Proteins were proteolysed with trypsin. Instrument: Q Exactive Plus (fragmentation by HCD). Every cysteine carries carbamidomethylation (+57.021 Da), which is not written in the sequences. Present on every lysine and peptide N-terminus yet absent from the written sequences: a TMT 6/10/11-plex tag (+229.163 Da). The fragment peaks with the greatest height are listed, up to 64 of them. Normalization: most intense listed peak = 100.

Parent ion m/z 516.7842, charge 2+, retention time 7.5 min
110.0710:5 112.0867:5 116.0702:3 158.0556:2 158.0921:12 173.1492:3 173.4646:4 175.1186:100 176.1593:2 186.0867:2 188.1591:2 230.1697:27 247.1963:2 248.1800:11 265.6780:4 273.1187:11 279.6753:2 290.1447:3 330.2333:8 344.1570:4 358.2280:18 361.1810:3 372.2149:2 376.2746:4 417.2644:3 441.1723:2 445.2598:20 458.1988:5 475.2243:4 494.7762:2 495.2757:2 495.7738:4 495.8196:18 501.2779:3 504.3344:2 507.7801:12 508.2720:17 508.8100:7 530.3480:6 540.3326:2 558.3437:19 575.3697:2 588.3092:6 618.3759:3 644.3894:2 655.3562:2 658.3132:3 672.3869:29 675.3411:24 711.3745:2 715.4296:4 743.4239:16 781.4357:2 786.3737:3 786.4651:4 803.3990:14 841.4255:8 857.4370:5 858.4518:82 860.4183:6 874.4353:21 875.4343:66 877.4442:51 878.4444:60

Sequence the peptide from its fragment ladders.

The neutral mass of the precursor (m/z 516.7842, 2+) is 1031.554 Da.

y series, read from the C-terminus, starting from water plus a proton (19.018):
y1 175.1186: +156.1008 = R
y2 290.1447: +115.0261 = D
y3 361.1810: +71.0363 = A
y4 475.2243: +114.0433 = N
y5 588.3092: +113.0849 = L/I
y6 675.3411: +87.0319 = S
Subtracting the last y ion from MH+: 357.22 = Q with the terminal +229.16

b fragments, read from the N-terminus, starting with one proton (1.007):
b1 358.2280: +357.2207 = Q with the terminal +229.16
b2 445.2598: +87.0318 = S
b3 558.3437: +113.0839 = L/I
b4 672.3869: +114.0432 = N
b5 743.4239: +71.0370 = A
b6 858.4518: +115.0279 = D
The last b ion falls 156.10 short of MH+ minus water, which corresponds to R

The match is QSINADR (calculated mass 1031.556 Da). Caveat: nothing in these steps tells L from I.

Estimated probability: 0.99
Fragment annotation: y1+ +R 175.12, y2+ +D 290.14, y3+ +A 361.18, y4+ +N 475.22, y5+ +I 588.31, y6+ +S 675.34, b1+ +Q 358.23, b2+ +S 445.26, b3+ +I 558.34, b4+ +N 672.39, b5+ +A 743.42, b6+ +D 858.45, y1-NH3+ 158.09, y2-NH3+ 273.12, y3-NH3+ 344.16, y4-NH3+ 458.20, y6-NH3+ 658.31, b3-H2O+ 540.33, b4-NH3+ 655.36, b6-NH3+ 841.43, a1+ 330.23, a2+ 417.26, a3+ 530.35, a4+ 644.39, a5+ 715.43, prec-H2O++ 507.78, prec-NH3++ 508.27, internal NA 186.09, R-NH3 immonium 112.09, whole tag 230.17